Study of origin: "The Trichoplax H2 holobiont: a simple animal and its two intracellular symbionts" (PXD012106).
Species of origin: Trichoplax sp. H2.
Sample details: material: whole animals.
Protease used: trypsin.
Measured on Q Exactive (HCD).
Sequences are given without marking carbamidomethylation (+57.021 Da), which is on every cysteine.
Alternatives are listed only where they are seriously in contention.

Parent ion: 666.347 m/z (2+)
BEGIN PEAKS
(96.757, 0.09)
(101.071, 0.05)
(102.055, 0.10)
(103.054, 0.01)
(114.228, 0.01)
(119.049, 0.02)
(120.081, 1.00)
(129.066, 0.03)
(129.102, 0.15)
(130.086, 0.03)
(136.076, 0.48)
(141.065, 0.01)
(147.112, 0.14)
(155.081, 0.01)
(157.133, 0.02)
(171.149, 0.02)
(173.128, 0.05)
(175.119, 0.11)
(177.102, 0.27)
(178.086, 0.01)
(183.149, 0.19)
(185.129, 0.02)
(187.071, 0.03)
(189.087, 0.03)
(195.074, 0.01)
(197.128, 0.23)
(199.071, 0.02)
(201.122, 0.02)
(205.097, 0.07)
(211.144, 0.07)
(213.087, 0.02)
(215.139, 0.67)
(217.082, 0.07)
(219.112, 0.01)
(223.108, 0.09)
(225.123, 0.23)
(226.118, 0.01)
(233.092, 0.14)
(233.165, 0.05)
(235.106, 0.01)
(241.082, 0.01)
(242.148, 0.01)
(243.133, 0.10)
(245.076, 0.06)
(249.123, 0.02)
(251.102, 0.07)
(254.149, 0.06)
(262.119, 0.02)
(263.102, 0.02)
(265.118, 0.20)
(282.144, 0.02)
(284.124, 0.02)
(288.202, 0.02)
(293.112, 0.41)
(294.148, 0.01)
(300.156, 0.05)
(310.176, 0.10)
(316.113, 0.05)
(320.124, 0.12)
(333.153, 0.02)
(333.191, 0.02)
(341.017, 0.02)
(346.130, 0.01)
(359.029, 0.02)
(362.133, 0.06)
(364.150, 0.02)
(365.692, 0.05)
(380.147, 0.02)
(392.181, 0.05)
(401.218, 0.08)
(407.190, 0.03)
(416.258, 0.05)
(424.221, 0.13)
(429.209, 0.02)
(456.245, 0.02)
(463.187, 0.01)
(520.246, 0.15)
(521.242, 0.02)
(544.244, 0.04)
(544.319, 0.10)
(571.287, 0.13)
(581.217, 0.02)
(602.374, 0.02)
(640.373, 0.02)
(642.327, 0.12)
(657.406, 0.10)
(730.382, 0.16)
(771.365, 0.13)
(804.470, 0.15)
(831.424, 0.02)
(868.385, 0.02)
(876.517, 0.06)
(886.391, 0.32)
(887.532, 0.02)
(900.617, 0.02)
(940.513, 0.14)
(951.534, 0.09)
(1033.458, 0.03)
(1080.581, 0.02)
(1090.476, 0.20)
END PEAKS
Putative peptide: YSEFFLQQIR at M+1 [very likely]; else YEVPIPLPEM(+15.99)K [long shot]
Modifications: none | Intensity explained: 31% | Measured neutral mass: 1330.679 Da (M+1 peak)
Fragment assignments (best match):
| m/z | ion |
|---|---|
| 101.071 | imm. Q |
| 102.055 | imm. E |
| 120.081 | imm. F |
| 136.076 | imm. Y |
| 175.119 | y(1) |
| 223.108 | a(2) |
| 233.092 | b(2)-H2O |
| 251.102 | b(2) |
| 288.202 | y(2) |
| 362.133 | b(3)-H2O |
| 364.150 | int(SEF) |
| 380.147 | b(3) |
| 416.258 | y(3) |
| 544.319 | y(4) |
| 640.373 | y(5)-NH3 |
| 657.406 | y(5) |
| 804.470 | y(6) |
| 951.534 | y(7) |
| 1080.581 | y(8) |
Likely also present: ELGFDEAFNYK/2 at m/z 666.81, with y(1) 147.112, b(2) 243.133, b(3) 300.156, y(2) 310.176, y(3) 424.221, y(4) 571.287, y(5) 642.327, y(6) 771.365, y(7) 886.391, y(8) 1033.458, y(9) 1090.476